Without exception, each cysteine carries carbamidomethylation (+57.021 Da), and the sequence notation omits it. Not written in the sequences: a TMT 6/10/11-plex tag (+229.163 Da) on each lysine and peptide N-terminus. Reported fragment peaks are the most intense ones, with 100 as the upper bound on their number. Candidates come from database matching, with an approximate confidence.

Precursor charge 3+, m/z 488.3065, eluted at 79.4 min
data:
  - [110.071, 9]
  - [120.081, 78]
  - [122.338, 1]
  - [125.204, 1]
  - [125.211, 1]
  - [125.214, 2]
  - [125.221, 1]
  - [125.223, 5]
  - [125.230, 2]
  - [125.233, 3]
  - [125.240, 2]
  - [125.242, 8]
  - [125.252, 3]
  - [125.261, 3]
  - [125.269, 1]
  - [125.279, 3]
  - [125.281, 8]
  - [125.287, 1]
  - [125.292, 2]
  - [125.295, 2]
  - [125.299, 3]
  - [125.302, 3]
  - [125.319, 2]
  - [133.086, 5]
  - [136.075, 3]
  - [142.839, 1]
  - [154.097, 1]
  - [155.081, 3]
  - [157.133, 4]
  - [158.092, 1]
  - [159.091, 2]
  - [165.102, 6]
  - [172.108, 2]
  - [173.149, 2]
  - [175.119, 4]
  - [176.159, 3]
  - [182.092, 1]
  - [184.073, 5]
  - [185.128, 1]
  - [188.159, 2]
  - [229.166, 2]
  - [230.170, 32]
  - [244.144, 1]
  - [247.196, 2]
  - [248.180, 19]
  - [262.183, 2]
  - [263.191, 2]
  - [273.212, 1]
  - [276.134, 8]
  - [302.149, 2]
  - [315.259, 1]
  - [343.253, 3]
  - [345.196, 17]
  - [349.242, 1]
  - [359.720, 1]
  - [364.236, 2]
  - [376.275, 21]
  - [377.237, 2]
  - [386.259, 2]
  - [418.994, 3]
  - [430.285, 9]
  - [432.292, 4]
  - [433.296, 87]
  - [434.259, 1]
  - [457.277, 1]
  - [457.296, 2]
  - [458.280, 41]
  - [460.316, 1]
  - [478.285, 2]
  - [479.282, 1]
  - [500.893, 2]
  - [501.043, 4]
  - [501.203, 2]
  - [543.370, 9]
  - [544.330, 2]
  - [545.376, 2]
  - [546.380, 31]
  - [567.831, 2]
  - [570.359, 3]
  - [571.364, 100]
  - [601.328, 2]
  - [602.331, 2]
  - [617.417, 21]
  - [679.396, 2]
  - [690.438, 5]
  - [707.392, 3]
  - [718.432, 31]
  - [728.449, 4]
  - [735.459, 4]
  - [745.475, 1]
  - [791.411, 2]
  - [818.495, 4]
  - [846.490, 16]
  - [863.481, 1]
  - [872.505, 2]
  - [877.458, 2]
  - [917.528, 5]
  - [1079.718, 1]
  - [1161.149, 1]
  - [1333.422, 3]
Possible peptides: {"DLLFQALGK": 0.99}
Modified residues: only the fixed ones; Matched intensity: 71%; Backbone bonds with an ion: 8 of 8; Measured neutral mass: 1461.898 Da
Fragment annotation:
* 571.36 = b3
* 433.30 = y2
* 120.08 = F immonium
* 458.28 = b2
* 230.17 = intact tag
* 718.43 = b4
* 546.38 = y3
* 376.28 = y1
* 617.42 = y4
* 345.20 = b1
* 846.49 = b5
* 430.29 = a2
* 543.37 = a3
* 276.13 = internal FQ
* 917.53 = b6
* 690.44 = a4
* 728.45 = y5-NH3
* 157.13 = internal AL-CO
* 818.50 = a5
* 745.48 = y5
* 185.13 = internal AL

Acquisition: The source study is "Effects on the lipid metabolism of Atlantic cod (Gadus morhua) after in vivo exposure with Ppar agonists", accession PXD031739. Organism(s): Gadus morhua. Recorded for this sample: material: liver. The digest was prepared with trypsin. Precursors were fragmented using HCD; instrument: Q Exactive.